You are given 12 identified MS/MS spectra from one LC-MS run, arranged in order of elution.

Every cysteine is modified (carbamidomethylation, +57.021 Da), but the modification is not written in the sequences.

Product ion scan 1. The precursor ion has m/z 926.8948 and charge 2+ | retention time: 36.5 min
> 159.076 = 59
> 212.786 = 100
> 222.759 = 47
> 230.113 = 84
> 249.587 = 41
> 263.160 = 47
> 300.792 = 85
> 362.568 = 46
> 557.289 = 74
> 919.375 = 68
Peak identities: {"y4": 557.289, "y7": 919.375, "b2": 159.076, "b3": 230.113}
Leading candidate: SAASSSDTQVSCDHCLK [probable, 90%]
Calculated mass: 1851.7727 Da
Intensity explained: 44%

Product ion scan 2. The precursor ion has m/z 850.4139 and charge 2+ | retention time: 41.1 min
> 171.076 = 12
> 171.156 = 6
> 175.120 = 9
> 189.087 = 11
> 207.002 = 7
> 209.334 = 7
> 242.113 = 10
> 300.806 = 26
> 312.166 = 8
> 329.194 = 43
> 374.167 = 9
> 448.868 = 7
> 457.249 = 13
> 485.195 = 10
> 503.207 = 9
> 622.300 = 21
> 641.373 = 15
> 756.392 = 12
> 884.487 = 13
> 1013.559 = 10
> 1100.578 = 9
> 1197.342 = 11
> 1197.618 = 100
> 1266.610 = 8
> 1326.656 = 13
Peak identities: {"y1": 175.120, "y3": 329.194, "y4": 457.249, "y6": 641.373, "y7": 756.392, "y8": 884.487, "y10": 1100.578, "y11": 1197.618, "y12": 1326.656, "b2": 189.087, "b4": 374.167, "b5": 503.207, "b12++": 622.300, "y3-NH3": 312.166, "b2-H2O": 171.076, "b3-H2O": 242.113, "b5-H2O": 485.195}
Leading candidate: TSANEPSEKDALQPGR [secure, 99%]
Calculated mass: 1698.8173 Da
Intensity explained: 79%

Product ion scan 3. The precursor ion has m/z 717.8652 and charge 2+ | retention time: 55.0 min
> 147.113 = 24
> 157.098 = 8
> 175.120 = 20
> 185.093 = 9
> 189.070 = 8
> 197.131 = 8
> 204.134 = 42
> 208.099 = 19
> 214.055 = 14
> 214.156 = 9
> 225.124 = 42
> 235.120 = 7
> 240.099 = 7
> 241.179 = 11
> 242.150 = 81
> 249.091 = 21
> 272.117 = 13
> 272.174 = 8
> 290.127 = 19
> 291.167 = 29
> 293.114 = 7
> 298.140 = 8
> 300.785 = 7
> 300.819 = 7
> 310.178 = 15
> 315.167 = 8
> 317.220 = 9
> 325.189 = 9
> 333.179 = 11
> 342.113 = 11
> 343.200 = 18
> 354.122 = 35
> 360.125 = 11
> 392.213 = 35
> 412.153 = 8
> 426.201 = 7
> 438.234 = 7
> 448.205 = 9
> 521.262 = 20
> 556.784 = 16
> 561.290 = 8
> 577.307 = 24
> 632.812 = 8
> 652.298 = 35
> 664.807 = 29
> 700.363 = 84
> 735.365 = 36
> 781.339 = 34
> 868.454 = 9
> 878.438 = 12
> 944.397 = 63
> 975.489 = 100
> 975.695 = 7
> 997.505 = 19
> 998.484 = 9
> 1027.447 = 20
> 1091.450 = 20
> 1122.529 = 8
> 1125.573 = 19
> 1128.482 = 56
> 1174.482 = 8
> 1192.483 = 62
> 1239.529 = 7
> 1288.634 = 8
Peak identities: {"y1": 147.113, "y2": 310.178, "y3": 438.234, "y6": 735.365, "b6": 700.363, "b8": 868.454, "b9": 997.505, "b10": 1125.573, "b11": 1288.634}
Leading candidate: SREVLDPAEQYK [probable, 90%]
Calculated mass: 1433.7151 Da
Intensity explained: 16%
Probably mixed in: LQTM(+15.99)YEMETSGK [z=2] - y2 204.134, b2 242.150, y3 291.167, b3 343.200, y4 392.213, y6 652.298, y7 781.339, y10 1192.483

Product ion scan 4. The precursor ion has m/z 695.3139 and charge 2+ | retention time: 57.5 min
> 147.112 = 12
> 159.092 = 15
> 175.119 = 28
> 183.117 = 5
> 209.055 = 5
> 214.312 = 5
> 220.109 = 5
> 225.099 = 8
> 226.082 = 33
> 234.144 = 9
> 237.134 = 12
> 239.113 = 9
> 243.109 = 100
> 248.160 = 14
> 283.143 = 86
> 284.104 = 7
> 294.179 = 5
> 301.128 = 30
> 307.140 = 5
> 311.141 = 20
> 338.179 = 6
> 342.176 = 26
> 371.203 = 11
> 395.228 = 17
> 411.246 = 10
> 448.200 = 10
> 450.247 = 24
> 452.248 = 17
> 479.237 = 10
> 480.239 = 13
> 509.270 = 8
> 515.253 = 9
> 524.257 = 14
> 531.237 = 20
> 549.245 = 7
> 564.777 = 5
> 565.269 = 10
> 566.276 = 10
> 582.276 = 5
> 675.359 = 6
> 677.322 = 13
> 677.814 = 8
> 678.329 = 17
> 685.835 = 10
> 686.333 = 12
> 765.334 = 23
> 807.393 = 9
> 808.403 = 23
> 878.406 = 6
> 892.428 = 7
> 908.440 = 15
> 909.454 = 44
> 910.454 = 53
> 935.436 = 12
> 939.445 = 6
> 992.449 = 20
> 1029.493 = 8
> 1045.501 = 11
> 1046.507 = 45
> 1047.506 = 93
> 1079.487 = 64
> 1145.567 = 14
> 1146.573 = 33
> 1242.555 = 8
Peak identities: {"y1": 147.112, "y2": 234.144, "y3": 371.203, "y4": 531.237, "y6": 765.334, "y7": 878.406, "y8": 935.436, "y9": 992.449, "y10": 1079.487, "y11": 1242.555, "b2": 311.141, "b7-H2O": 678.329, "a2": 283.143}
Leading candidate: FYSGGLAYCHSK [secure, 99%]
Calculated mass: 1388.6183 Da
Intensity explained: 26%
Probably mixed in: NQVHTLEDFQR [z=2] - y1 175.119, b2 243.109, b3 342.176, y3 450.247, b4 479.237, y4 565.269, y6 807.393, y7 908.440, y8 1045.501

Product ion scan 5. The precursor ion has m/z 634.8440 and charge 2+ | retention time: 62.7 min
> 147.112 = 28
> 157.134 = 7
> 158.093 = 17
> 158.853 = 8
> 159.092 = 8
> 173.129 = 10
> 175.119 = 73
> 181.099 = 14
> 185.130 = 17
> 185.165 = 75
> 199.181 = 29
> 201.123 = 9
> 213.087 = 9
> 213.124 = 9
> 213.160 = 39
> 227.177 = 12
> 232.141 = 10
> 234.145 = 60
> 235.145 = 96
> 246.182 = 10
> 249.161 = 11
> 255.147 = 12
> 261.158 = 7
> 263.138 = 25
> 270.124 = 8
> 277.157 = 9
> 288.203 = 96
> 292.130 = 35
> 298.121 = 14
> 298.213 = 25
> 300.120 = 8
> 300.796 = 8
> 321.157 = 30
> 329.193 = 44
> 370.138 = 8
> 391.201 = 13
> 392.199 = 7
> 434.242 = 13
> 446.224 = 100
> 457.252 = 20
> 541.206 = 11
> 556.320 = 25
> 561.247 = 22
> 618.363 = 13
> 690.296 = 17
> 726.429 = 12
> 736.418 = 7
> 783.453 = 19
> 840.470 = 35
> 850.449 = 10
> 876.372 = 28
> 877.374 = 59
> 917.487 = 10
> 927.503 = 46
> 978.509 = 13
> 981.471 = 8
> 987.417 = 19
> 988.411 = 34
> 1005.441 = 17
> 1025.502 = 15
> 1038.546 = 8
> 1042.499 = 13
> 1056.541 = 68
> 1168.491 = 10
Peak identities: {"y1": 175.119, "y2": 288.203, "y8": 1042.499, "b2": 227.177, "b8": 981.471, "y1-NH3": 158.093, "y6-NH3++": 392.199, "y7-CH4SO": 850.449, "y8-CH4SO": 978.509, "y8-NH3": 1025.502, "b8-CH4SO": 917.487, "a2": 199.181}
Leading candidate: ILQNHM(+15.99)LDLR [probable, 90%]
Calculated mass: 1267.6707 Da
Intensity explained: 19%

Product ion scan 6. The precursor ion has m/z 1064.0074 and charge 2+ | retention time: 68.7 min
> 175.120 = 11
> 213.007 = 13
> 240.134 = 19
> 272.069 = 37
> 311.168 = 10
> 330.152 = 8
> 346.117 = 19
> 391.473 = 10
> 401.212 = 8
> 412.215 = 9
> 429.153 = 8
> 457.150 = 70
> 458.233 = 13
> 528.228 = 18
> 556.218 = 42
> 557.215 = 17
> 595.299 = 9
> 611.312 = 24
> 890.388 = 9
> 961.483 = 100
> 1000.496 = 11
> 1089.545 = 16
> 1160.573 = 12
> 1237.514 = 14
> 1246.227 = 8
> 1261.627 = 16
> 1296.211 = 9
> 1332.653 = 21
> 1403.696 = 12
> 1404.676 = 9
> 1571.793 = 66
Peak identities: {"y1": 175.120, "y3": 401.212, "y4": 458.233, "y5": 595.299, "y9": 961.483, "y10": 1089.545, "y11": 1160.573, "y12": 1261.627, "y13": 1332.653, "y14": 1403.696, "y16": 1571.793, "b2": 272.069, "b4": 457.150, "b5": 556.218, "a4": 429.153, "int(PAA)": 240.134, "int(PAAA)": 311.168, "int(CGQ)": 346.117, "int(PAAAT)": 412.215}
Leading candidate: (-17.03)-QCGQVPAAATAQPPTAHGPER [secure, 99%]
Calculated mass: 2125.9963 Da
Intensity explained: 77%

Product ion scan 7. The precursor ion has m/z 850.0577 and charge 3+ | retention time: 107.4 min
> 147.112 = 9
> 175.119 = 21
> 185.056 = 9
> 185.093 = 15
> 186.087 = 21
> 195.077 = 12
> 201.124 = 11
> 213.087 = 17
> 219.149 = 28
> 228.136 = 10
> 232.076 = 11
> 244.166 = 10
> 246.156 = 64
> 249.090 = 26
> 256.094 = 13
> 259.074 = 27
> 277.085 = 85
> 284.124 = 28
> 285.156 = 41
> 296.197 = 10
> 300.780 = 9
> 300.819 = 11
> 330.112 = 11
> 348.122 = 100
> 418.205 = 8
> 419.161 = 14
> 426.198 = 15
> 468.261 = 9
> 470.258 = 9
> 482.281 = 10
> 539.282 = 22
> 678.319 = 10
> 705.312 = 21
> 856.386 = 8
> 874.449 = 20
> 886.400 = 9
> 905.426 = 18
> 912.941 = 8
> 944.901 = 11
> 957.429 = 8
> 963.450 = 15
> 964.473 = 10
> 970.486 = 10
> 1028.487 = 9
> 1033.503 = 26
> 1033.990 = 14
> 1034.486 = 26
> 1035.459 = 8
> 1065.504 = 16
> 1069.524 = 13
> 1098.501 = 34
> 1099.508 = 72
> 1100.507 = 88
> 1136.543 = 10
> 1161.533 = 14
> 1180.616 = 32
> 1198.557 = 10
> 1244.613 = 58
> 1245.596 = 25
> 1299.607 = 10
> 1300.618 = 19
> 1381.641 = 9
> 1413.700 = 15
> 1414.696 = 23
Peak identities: {"y1": 175.119, "y2": 246.156, "y4": 418.205, "y6": 678.319, "y8": 874.449, "y9": 1034.486, "y11": 1244.613, "y16++": 856.386, "y17++": 912.941, "y18++": 963.450, "y20++": 1065.504, "y22++": 1136.543, "b2": 277.085, "b3": 348.122, "b4": 419.161, "b17++": 886.400, "y11-CH4SO": 1180.616, "y19-NH3++": 1028.487, "b2-CH4SO": 213.087, "b2-H2O": 259.074, "b3-CH4SO": 284.124, "b3-H2O": 330.112, "a2": 249.090}
Leading candidate: M(+15.99)EAAGFTISGADHPICPVM(+15.99)LGDAR [secure, 99%]
Calculated mass: 2547.1556 Da
Intensity explained: 45%

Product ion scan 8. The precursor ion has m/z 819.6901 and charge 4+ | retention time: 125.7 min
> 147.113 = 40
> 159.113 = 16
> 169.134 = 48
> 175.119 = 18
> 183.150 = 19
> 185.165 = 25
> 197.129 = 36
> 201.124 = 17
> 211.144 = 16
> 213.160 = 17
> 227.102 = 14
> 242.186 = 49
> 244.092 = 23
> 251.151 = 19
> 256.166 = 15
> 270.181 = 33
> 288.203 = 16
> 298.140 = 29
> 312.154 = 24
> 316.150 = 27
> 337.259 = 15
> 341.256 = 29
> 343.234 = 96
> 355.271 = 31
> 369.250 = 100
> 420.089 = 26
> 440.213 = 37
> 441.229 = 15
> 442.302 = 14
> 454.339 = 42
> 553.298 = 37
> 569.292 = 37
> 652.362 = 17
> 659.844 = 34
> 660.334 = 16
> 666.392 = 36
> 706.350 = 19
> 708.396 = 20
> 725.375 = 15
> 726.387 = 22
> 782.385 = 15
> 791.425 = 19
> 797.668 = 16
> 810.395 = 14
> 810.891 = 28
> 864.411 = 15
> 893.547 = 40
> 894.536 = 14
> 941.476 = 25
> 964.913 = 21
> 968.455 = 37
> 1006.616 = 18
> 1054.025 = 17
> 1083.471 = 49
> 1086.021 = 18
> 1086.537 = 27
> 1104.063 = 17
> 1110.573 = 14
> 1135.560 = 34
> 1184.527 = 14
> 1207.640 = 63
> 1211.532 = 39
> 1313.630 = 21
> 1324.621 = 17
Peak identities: {"y1": 147.113, "y3": 343.234, "y4": 442.302, "y6": 666.392, "y19++": 1086.021, "y20++": 1135.560, "y23++": 1313.630, "y25+++": 941.476, "b2": 242.186, "b3": 355.271, "b4": 454.339, "b8": 893.547, "b9": 1006.616, "y14-H2O++": 782.385, "y19-CH4SO++": 1054.025, "b3-H2O": 337.259, "b3-H2O++": 169.134, "int(PVD)": 312.154, "int(KLV)": 341.256, "int(PVDQ)": 440.213, "int(PVDQI)": 553.298, "int(PVDQIV)": 652.362}
Leading candidate: IKLVPVDQIVTLM(+15.99)LDHM(+15.99)TDTSNISHVPVK [probable, 90%]
Calculated mass: 3274.7305 Da
Intensity explained: 40%
Probably mixed in: DSLLQDGEFTMDLR [z=2] - y1 175.119, y2 288.203, b3 316.150, y8 968.455, y9 1083.471, y10 1211.532, y11 1324.621

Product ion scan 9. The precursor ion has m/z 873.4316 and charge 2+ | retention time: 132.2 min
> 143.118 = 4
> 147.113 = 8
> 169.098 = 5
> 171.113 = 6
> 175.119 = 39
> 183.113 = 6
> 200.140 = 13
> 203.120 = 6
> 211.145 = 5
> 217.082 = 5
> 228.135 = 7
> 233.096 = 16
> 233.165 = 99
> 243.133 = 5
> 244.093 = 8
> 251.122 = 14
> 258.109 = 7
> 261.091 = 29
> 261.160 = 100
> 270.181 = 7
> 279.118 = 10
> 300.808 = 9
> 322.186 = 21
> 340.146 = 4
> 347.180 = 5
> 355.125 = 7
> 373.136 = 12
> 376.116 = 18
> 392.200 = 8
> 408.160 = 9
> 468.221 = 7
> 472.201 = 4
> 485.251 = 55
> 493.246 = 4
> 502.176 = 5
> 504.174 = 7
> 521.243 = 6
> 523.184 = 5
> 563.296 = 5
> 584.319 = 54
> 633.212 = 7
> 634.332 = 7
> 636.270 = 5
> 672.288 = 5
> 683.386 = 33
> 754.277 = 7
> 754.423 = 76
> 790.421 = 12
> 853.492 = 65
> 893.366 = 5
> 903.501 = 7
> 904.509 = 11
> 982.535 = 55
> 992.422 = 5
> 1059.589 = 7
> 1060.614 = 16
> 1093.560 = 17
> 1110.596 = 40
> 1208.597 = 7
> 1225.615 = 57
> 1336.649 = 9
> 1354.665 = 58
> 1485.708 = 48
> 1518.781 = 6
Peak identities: {"y1": 175.119, "y2": 322.186, "y3": 485.251, "y4": 584.319, "y5": 683.386, "y6": 754.423, "y7": 853.492, "y8": 982.535, "y9": 1110.596, "y10": 1225.615, "y11": 1354.665, "y12": 1485.708, "b2": 261.160, "b3": 392.200, "b4": 521.243, "b5": 636.270, "b7": 893.366, "y3-NH3": 468.221, "y9-NH3": 1093.560, "y10-NH3": 1208.597, "y11-H2O": 1336.649, "a2": 233.165, "a4": 493.246, "int(VA-CO)": 143.118, "int(VA)": 171.113, "int(ME-CO)": 233.096, "int(DQ)": 244.093, "int(FM-CO)": 251.122, "int(QE)": 258.109, "int(ME)": 261.091, "int(VAV)": 270.181, "int(FM)": 279.118, "int(EDQ-H2O)": 355.125, "int(EDQ)": 373.136, "int(MED)": 376.116, "int(FME)": 408.160, "int(DQEV)": 472.201, "int(EDQE)": 502.176, "int(MEDQ)": 504.174, "int(FMED)": 523.184}
Leading candidate: LFMEDQEVAVVYFR [secure, 99%]
Calculated mass: 1744.8494 Da
Intensity explained: 86%

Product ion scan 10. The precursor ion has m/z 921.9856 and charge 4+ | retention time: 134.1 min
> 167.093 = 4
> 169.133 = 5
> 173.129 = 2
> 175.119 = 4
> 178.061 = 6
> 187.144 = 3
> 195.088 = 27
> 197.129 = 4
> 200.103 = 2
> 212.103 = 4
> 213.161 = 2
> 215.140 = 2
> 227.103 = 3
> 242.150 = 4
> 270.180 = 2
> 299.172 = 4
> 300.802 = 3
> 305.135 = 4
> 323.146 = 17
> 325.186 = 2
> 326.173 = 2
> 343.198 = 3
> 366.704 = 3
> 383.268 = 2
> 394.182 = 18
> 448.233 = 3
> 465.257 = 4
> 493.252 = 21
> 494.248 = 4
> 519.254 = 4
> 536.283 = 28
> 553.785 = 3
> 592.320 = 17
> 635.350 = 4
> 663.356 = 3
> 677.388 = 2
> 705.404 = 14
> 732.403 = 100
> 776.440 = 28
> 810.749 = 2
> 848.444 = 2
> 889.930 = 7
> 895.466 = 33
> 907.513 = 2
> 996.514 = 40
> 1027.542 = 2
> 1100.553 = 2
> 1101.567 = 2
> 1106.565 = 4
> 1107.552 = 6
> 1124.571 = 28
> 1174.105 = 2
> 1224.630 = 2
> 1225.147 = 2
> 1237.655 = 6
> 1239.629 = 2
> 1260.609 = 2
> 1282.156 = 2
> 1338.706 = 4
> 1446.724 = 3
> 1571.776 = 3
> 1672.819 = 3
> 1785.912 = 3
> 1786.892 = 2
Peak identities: {"y1": 175.119, "y4": 536.283, "y5": 635.350, "y6": 732.403, "y6++": 366.704, "y7": 895.466, "y7++": 448.233, "y8": 996.514, "y9": 1124.571, "y10": 1237.655, "y11": 1338.706, "b2": 195.088, "b3": 323.146, "b4": 394.182, "b5": 493.252, "b6": 592.320, "b7": 705.404, "b8": 776.440, "b21++": 1174.105, "b22++": 1224.630, "y4-NH3": 519.254, "y9-H2O": 1106.565, "y9-NH3": 1107.552, "y9-H2O++": 553.785, "y24-NH3++": 1446.724, "b3-H2O": 305.135, "a2": 167.093, "a5": 465.257, "int(PV-CO)": 169.133, "int(TL-CO)": 187.144, "int(PV)": 197.129, "int(QA)": 200.103, "int(VL)": 213.161, "int(TL)": 215.140, "int(PE)": 227.103, "int(LQ)": 242.150, "int(AVV)": 270.180, "int(QAV)": 299.172, "int(TLQ-H2O)": 325.186, "int(PEV)": 326.173, "int(TLQ)": 343.198, "int(AVVL)": 383.268}
Leading candidate: GHQAVVLAPEVTVHIKEEDFFTLQTYPVPYTR [secure, 99%]
Calculated mass: 3683.8988 Da
Intensity explained: 88%

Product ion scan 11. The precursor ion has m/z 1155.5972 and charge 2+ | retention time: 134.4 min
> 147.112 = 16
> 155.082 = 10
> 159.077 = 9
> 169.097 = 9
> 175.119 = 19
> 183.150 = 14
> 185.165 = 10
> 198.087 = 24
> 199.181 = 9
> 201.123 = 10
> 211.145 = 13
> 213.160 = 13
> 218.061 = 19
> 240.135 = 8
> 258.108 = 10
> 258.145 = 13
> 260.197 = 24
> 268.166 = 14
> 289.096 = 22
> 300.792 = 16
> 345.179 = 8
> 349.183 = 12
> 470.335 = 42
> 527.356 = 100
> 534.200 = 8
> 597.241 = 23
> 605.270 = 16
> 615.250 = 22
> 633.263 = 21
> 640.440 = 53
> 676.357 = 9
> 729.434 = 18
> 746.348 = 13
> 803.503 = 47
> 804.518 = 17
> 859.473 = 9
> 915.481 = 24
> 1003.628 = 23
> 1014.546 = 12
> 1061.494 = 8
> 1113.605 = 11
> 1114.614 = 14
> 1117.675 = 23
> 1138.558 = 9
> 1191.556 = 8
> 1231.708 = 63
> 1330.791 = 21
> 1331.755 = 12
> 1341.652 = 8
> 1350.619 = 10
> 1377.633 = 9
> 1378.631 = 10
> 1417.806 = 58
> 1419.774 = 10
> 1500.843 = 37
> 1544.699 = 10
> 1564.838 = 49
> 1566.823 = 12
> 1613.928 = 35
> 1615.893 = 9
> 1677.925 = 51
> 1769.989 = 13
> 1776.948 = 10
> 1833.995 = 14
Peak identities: {"y1": 147.112, "y2": 260.197, "y4": 470.335, "y5": 527.356, "y6": 640.440, "y7": 803.503, "y9": 1003.628, "y10": 1117.675, "y11": 1231.708, "y12": 1330.791, "y13": 1417.806, "y14": 1564.838, "y15": 1677.925, "y17": 1833.995, "b2": 218.061, "b3": 289.096, "b6": 534.200, "b7": 633.263, "b8": 746.348, "y14-CH4SO": 1500.843, "y15-CH4SO": 1613.928, "b7-H2O": 615.250, "b11-H2O": 1061.494, "a7": 605.270, "int(GP)": 155.082, "int(AS)": 159.077, "int(PI-CO)": 183.150, "int(VI-CO)": 185.165, "int(SL)": 201.123, "int(PI)": 211.145, "int(VI)": 213.160, "int(TGV-H2O)": 240.135, "int(TGV)": 258.145, "int(LGP)": 268.166, "int(STGV)": 345.179}
Leading candidate: GCASTGVIM(+15.99)SVNNSLYLGPILK [secure, 99%]
Calculated mass: 2309.1759 Da
Intensity explained: 71%

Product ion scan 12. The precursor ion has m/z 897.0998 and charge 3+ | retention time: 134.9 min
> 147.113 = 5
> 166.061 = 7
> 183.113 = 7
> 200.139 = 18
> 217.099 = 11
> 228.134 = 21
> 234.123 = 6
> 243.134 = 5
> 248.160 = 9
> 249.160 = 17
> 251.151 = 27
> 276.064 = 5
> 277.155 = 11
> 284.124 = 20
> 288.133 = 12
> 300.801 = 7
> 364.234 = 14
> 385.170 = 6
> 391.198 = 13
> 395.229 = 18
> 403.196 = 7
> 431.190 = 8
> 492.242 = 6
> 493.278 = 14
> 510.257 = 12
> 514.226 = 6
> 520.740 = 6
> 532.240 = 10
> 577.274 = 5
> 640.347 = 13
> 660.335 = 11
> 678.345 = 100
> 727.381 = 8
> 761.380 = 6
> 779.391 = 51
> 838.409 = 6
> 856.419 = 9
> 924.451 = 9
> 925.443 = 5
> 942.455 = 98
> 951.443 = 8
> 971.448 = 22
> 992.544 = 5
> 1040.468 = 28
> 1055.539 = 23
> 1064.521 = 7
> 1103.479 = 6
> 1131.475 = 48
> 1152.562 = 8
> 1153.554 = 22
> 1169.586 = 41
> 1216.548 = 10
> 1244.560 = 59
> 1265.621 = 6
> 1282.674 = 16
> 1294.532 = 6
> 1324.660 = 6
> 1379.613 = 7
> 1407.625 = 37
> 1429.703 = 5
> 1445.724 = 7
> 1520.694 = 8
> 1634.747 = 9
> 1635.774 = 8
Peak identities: {"y1": 147.113, "y2": 248.160, "y3": 395.229, "y4": 510.257, "y6": 678.345, "y7": 779.391, "y8": 942.455, "y9": 1055.539, "y10": 1169.586, "y11": 1282.674, "y12": 1445.724, "b2": 251.151, "b3": 364.234, "b4": 493.278, "b5": 640.347, "b6": 727.381, "b7": 856.419, "b8": 971.448, "b9": 1131.475, "b10": 1244.560, "b11": 1407.625, "b12": 1520.694, "b13": 1634.747, "y4-H2O": 492.242, "y6-H2O": 660.335, "y7-H2O": 761.380, "y8-H2O": 924.451, "y10-NH3": 1152.562, "b7-H2O": 838.409, "a9": 1103.479, "int(LN-CO)": 200.139, "int(LN)": 228.134, "int(LE)": 243.134, "int(LY-CO)": 249.160, "int(DC)": 276.064, "int(LY)": 277.155, "int(PAD)": 284.124, "int(TPAD)": 385.170, "int(YLN)": 391.198, "int(PADF)": 431.190, "int(PADFT)": 532.240}
Leading candidate: IHLEFSEDCLYLNIYTPADFTK [secure, 99%]
Calculated mass: 2688.2782 Da
Intensity explained: 81%

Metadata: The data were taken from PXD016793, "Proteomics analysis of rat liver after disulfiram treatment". In terms of species, the sample is from Rattus norvegicus. Proteolysis was carried out with trypsin. The spectra come from Q Exactive, and fragmentation was by HCD.